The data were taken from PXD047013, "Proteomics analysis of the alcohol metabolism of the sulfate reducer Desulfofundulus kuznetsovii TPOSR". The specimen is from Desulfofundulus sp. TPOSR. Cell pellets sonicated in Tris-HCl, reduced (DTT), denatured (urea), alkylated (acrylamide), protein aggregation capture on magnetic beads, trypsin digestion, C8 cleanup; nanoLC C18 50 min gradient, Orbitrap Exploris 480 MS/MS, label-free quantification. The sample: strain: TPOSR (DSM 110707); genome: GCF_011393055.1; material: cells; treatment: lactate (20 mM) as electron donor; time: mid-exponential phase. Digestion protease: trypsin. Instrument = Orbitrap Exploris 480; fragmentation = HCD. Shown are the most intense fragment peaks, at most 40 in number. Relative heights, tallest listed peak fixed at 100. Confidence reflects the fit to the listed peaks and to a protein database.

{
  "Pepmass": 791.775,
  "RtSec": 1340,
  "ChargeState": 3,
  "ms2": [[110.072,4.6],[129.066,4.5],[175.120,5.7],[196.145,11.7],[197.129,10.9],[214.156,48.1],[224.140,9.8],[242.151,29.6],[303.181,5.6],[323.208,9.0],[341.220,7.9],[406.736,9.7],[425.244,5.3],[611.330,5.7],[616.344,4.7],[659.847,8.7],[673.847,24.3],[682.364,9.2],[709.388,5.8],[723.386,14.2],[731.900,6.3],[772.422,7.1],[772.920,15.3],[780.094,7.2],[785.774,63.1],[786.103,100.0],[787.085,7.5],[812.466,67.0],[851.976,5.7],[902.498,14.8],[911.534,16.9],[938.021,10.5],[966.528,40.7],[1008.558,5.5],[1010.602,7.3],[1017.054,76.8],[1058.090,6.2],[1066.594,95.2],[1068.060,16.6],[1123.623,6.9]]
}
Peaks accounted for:
ion	m/z
H immonium	110.07
internal GA	129.07
y1	175.12
internal VP	197.13
a2	214.16
b2-H2O	224.14
b2	242.15
y3	303.18
b3-H2O	323.21
b3	341.22
y8^2	406.74
b4-NH3	425.24
y6	616.34
b13-NH3^2	673.85
b13^2	682.36
b14-NH3^2	723.39
b14^2	731.90
b15-H2O^2	772.42
b15-NH3^2	772.92
parent-H2O^3	785.77
parent-NH3^3	786.10
y8	812.47
y16^2	851.98
y17^2	902.50
y9	911.53
y18^2	938.02
y19^2	966.53
y10	1010.60
y20^2	1017.05
y21^2	1066.59
Peptide: QIVTGATNVREGHVVPVALEGAR
Est. probability: 0.99
Chemical formula: C102H173N33O32
Matched intensity: 90%
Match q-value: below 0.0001
Neutral mass: 2372.303 Da